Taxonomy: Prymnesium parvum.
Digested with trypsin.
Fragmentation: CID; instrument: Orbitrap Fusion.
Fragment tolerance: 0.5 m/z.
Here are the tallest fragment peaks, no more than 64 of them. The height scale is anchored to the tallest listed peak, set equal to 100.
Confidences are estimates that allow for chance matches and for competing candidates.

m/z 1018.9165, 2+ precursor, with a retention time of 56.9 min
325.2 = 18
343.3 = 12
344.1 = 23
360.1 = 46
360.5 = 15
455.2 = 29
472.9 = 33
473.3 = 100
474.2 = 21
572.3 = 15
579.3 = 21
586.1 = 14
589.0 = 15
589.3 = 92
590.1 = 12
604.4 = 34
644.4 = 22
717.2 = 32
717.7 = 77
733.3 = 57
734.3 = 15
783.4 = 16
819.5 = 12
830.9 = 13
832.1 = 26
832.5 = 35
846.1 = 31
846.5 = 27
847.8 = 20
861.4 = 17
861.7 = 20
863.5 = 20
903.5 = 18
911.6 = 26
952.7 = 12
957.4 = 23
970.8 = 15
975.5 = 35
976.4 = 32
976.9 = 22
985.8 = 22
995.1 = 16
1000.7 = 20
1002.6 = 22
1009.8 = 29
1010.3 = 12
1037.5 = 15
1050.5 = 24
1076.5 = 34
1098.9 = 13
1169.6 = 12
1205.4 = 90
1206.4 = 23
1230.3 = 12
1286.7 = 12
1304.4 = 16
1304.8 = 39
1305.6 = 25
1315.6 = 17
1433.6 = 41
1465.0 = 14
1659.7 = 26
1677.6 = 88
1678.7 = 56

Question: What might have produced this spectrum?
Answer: (ac)-GDEEMEVETEEKGGDGQR - 99%

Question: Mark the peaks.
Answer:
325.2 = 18 ?
343.3 = 12 ?
344.1 = 23 b3
360.1 = 46 y3
360.5 = 15 ?
455.2 = 29 b4-H2O
472.9 = 33 ?
473.3 = 100 b4
474.2 = 21 b4 M+1
572.3 = 15 y6-NH3
579.3 = 21 ?
586.1 = 14 b5-H2O
589.0 = 15 ?
589.3 = 92 y6
590.1 = 12 ?
604.4 = 34 b5
644.4 = 22 ?
717.2 = 32 y7
717.7 = 77 ?
733.3 = 57 b6
734.3 = 15 b6 M+1
783.4 = 16 ?
819.5 = 12 ?
830.9 = 13 ?
832.1 = 26 ?
832.5 = 35 b7
846.1 = 31 ?
846.5 = 27 y8
847.8 = 20 ?
861.4 = 17 ?
861.7 = 20 ?
863.5 = 20 ?
903.5 = 18 ?
911.6 = 26 ?
952.7 = 12 ?
957.4 = 23 y9-H2O
970.8 = 15 ?
975.5 = 35 y9
976.4 = 32 ?
976.9 = 22 ?
985.8 = 22 ?
995.1 = 16 ?
1000.7 = 20 ?
1002.6 = 22 ?
1009.8 = 29 prec-H2O 2+
1010.3 = 12 ?
1037.5 = 15 ?
1050.5 = 24 ?
1076.5 = 34 y10
1098.9 = 13 ?
1169.6 = 12 ?
1205.4 = 90 y11
1206.4 = 23 y11 M+1
1230.3 = 12 ?
1286.7 = 12 y12-H2O
1304.4 = 16 ?
1304.8 = 39 y12
1305.6 = 25 ?
1315.6 = 17 ?
1433.6 = 41 y13
1465.0 = 14 ?
1659.7 = 26 b15-H2O
1677.6 = 88 b15
1678.7 = 56 b15 M+1

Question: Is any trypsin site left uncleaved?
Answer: The peptide has 1, after K12.

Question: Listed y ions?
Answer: y3, y6, y7, y8, y9, y10, y11, y12 and y13.